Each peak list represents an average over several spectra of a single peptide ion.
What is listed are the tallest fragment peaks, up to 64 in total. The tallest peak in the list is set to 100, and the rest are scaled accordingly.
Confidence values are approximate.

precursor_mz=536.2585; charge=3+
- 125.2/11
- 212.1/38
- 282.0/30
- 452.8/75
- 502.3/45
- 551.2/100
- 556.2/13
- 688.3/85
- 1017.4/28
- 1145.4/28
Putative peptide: NPSYGALTDHQFTR - probable
Chemical formula: C70H103N21O23; Monoisotopic mass: 1605.7536 Da; Bonds covered: 6 of 13; Residues the ladder does not order: N1-P2, S3-Y4, G5-A6, T8-D9, Q11-R14
What each peak is:
551.2 y4
688.3 y5
452.8 y7 2+
1017.4 y8
1145.4 y10
212.1 b2
282.0 b3-NH3

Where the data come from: The sample under study is from Zea mays. Fragmentation = HCD. MS2 resolution: low (0.5 m/z tolerance).